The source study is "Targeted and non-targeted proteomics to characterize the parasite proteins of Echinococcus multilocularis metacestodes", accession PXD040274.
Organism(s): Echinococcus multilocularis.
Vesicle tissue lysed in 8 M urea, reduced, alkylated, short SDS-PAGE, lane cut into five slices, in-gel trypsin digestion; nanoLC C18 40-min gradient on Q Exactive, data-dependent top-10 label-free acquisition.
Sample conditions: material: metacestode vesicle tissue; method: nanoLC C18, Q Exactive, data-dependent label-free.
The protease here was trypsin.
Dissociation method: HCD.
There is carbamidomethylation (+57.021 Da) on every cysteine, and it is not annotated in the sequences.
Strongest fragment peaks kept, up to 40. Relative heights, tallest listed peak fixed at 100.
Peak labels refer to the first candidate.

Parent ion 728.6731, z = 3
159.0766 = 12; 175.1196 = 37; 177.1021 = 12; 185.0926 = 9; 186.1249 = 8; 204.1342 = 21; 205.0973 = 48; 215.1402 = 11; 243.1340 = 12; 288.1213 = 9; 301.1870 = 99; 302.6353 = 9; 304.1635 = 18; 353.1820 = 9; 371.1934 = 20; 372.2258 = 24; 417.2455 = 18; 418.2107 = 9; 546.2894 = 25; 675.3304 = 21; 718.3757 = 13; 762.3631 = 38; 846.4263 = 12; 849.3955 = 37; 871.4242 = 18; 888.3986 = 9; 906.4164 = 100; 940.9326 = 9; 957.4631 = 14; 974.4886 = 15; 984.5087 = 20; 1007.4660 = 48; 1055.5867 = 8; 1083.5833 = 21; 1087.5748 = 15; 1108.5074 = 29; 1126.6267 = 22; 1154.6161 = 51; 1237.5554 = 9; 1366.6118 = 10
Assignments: y1 (175.1196), y3 (417.2455), y4 (546.2894), y5 (675.3304), y6 (762.3631), y7 (849.3955), y8 (906.4164), y9 (1007.4660), y10 (1108.5074), y11 (1237.5554), b2 (205.0973), b3 (304.1635), b4 (418.2107), b18++ (940.9326), y8-H2O (888.3986), a2 (177.1021), int. TG (159.0766)
Ranking:
1) FGVNGSKQEETTGSSEELER | 0.99
Mods: none | Theoretical neutral mass: 2182.9978 Da | Mass error: -0.2 ppm | Explained intensity: 51% | Cleavages seen: 14 of 19 | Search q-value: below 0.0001 | From protein: SAP (EmuJ_000294500, A0A068XT16) | Protein positions: 182-201 | Precursor neutral mass: 2182.997 Da
Likely also present: ELRENASAIVAPGK, 2+, precursor 727.90. Ions: y2 (204.1342), b2 (243.1340), y3 (301.1870), y4 (372.2258), b8 (871.4242), b9 (984.5087), b10 (1083.5833), b11 (1154.6161)